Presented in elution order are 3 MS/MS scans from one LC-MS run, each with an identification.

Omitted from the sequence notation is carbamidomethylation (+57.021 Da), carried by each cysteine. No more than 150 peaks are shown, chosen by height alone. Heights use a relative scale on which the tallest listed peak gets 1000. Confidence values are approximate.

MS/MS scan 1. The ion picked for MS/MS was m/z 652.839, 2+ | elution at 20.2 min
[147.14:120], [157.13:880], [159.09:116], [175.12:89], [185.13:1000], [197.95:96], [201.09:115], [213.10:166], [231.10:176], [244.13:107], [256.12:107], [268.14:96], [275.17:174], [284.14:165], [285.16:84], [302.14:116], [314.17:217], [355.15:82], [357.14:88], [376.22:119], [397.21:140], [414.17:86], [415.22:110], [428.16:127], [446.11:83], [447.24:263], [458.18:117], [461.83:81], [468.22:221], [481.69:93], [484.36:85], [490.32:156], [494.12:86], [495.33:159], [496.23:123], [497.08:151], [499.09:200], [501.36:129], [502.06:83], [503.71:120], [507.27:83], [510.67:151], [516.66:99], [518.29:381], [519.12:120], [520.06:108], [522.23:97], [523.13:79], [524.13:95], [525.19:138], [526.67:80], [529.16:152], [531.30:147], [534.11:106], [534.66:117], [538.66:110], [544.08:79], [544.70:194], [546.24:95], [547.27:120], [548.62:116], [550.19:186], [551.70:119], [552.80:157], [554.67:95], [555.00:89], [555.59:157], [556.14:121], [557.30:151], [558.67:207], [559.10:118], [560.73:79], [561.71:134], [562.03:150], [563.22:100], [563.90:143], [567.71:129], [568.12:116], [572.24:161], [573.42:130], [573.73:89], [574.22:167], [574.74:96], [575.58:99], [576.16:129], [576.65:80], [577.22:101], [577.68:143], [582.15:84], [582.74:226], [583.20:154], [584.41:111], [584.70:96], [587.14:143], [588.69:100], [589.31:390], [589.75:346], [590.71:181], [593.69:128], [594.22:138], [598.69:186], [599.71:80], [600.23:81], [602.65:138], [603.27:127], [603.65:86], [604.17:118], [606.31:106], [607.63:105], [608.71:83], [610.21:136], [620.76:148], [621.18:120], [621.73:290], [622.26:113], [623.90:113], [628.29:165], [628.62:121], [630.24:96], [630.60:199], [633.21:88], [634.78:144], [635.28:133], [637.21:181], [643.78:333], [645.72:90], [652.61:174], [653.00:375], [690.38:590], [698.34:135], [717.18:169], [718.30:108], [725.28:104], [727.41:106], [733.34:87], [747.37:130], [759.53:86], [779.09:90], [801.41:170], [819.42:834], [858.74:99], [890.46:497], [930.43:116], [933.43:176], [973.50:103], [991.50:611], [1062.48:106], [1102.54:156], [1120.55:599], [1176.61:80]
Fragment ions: 376.22 y(4); 518.29 y(6) +AA; 690.38 y(8) +TA; 819.42 y(9) +E; 890.46 y(10) +A; 991.50 y(11) +T; 1120.55 y(12) +E; 185.13 b(2) +AI; 314.17 b(3) +E; 415.22 b(4) +T; 801.41 y(9)-H2O; 973.50 y(11)-H2O; 1102.54 y(12)-H2O; 397.21 b(4)-H2O; 157.13 a(2); 244.13 internal TAA
Plausible peptides:
1) AIETAETAAATGAK (prob. 99%)
Backbone bonds with an ion: 7 of 13

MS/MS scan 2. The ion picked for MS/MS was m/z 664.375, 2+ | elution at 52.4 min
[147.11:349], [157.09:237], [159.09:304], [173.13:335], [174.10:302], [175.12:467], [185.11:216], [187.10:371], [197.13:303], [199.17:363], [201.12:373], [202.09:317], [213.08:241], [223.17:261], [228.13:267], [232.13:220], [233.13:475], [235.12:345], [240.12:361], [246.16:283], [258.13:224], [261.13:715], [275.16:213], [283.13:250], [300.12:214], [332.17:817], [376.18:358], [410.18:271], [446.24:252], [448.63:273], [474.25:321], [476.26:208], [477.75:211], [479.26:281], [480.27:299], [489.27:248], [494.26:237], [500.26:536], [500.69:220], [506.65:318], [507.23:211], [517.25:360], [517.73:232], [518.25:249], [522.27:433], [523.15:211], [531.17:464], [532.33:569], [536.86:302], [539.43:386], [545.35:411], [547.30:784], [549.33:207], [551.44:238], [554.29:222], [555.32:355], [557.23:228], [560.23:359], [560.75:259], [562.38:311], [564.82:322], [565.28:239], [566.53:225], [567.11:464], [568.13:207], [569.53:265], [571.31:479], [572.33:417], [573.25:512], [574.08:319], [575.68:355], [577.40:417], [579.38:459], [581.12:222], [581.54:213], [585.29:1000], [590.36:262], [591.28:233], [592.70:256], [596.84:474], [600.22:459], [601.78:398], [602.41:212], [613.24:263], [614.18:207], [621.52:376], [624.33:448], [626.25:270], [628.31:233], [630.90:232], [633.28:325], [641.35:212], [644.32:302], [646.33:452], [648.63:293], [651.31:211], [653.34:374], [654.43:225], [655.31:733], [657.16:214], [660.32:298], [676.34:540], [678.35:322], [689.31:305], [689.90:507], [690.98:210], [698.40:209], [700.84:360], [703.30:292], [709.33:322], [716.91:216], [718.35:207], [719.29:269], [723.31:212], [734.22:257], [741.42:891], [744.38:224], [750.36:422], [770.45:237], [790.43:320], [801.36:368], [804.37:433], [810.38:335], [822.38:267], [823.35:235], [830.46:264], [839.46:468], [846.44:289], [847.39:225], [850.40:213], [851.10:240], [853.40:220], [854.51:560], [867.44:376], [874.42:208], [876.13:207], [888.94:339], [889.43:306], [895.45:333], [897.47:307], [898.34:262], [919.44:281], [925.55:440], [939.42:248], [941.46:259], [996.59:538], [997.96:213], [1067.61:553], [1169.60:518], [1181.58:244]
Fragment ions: 741.42 y(7); 854.51 y(8) +I; 925.55 y(9) +A; 996.59 y(10) +A; 1067.61 y(11) +A; 261.13 b(2) +M[Oxidation]L; 332.17 b(3) +A; 474.25 b(5) +AA; 554.29 y(5)-NH3; 233.13 a(2)
Plausible peptides:
1) M[Oxidation]LAAAIGIAEVPR (prob. 90%)
Backbone bonds with an ion: 5 of 12

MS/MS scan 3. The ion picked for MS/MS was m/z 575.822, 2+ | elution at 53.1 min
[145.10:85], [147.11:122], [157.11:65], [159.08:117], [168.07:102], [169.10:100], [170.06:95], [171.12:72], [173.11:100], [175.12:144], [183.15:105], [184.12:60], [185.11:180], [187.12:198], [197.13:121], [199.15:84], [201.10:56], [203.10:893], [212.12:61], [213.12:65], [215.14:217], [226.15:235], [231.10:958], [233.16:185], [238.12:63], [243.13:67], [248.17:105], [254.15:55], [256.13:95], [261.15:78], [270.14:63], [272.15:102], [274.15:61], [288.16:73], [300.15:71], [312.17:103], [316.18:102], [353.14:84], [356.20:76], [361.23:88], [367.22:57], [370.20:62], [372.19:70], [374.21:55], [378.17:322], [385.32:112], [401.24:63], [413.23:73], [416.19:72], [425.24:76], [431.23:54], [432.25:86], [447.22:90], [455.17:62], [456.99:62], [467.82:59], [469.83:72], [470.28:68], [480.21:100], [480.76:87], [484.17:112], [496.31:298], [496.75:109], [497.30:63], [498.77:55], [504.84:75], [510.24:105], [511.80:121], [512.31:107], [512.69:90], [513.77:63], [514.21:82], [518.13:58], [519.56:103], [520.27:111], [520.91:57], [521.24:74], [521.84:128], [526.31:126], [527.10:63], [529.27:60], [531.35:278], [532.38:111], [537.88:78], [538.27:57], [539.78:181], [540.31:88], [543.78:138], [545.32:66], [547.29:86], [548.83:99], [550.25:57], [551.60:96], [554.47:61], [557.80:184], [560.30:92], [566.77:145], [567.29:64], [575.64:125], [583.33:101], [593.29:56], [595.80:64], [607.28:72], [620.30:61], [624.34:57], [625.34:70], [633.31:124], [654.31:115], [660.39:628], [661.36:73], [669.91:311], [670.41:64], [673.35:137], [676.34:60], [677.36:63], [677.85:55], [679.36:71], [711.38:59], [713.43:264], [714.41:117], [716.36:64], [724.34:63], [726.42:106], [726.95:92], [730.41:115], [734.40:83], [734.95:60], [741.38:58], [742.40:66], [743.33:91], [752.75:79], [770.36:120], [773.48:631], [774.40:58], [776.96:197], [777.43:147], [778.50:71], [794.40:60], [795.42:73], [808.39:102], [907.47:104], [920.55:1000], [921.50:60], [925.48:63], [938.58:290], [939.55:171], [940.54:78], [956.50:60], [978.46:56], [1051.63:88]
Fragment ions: 147.11 y(1) +K; 531.35 y(5); 660.39 y(6) +E; 773.48 y(7) +I; 920.55 y(8) +F; 231.10 b(2) +TE; 378.17 b(3) +F; 203.10 a(2); 300.15 internal IEG; 447.22 internal FIEG
Plausible peptides:
1) TEFIEGIITK (prob. 99%)
Backbone bonds with an ion: 5 of 9

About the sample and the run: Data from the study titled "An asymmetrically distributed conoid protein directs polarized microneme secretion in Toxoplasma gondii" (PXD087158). The biological material was derived from Toxoplasma gondii ME49. Recorded for this sample: extract: streptavidin enrichment of biotinylated proteins, in-gel tryptic digest. Cleaved with trypsin.